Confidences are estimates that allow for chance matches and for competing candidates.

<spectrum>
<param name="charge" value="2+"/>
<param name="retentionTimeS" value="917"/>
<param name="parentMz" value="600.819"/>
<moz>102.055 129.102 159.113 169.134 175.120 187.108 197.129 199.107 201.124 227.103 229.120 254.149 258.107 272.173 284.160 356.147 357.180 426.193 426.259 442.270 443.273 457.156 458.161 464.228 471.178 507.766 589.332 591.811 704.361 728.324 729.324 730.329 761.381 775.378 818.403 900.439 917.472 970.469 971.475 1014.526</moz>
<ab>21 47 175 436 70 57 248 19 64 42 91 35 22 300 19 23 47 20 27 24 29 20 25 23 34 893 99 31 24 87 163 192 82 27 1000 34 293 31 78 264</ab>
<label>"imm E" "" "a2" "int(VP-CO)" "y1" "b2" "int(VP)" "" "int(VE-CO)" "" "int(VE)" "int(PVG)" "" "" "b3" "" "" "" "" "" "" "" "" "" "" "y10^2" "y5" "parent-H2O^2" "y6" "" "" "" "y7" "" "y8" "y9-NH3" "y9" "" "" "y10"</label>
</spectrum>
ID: SVPVGGDSVVER 99%
Mods: none; Calculated mass: 1199.6146 Da; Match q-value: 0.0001; Protein: N-methylhydantoinase A/oxoprolinase/acetone carboxylase, beta subunit (SAMN02745219_00450, A0A1M6BMS4); Position in protein: 300-311; Precursor neutral mass: 1199.623 Da

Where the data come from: The sample was obtained from Desulfofundulus sp. TPOSR. Sample details: strain: TPOSR (DSM 110707); genome: GCF_011393055.1; material: cells; treatment: lactate (20 mM) as electron donor; time: mid-exponential phase. Digest: trypsin. For these measurements the instrument was Orbitrap Exploris 480 and fragmentation was done by HCD.